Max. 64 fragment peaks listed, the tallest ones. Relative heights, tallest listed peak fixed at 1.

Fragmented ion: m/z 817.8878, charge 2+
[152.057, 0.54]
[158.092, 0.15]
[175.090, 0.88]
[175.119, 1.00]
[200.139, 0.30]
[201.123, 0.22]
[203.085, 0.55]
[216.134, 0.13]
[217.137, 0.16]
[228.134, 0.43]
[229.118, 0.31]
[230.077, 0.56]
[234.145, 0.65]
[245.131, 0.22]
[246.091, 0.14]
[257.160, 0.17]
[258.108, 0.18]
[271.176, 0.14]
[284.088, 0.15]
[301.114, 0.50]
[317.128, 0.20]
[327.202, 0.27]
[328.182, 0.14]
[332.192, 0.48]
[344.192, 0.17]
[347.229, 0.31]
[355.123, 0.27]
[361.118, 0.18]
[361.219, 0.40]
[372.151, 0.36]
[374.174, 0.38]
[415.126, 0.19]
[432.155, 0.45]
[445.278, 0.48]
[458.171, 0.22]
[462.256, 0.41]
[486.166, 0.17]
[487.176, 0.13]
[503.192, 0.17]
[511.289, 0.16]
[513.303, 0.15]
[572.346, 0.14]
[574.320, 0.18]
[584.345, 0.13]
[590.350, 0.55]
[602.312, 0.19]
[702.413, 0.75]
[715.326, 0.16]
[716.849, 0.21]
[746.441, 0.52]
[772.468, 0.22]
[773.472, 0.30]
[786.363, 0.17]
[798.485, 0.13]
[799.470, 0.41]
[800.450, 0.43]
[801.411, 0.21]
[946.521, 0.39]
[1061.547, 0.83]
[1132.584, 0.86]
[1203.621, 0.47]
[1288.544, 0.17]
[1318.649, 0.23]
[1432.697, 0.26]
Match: AMNDAADEAGVKDISK
How sure: 99%
Modified residues: none
Theoretical neutral mass: 1633.7618 Da
Precursor error: -0.4 ppm
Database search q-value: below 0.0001
From protein: Sec-independent protein translocase protein TatB (tatB, Q5LQ14)
Position in protein: 49-64
Annotated peaks: 175.09 (a2) | 1132.58 (y11) | 1061.55 (y10) | 234.15 (y2) | 230.08 (int. ND) | 203.09 (b2) | 590.35 (y5) | 746.44 (y7) | 301.11 (int. NDA) | 1203.62 (y12) | 432.16 (b4) | 800.45 (y8-NH3) | 228.13 (int. AGV) | 462.26 (y4) | 799.47 (y8-H2O) | 946.52 (y9) | 372.15 (int. NDAA) | 347.23 (y3) | 229.12 (int. DI) | 1432.70 (y14) | 1318.65 (y13) | 201.12 (int. IS) | 716.85 (y14^2) | 317.13 (b3) | 602.31 (y12^2) | 415.13 (b4-NH3) | 258.11 (int. DAA) | 361.12 (int. MND) | 503.19 (b5) | 1288.54 (b13) | 486.17 (b5-NH3) | 246.09 (int. MN) | 216.13 (y2-H2O)

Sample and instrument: Species listed for the study: Alteromonas macleodii and Ruegeria pomeroyi DSS-3. Sample details: strain: DSS-3; material: cells; medium: glucose + acetate. Enzyme: trypsin. Tandem mass spectra were obtained on Orbitrap Fusion.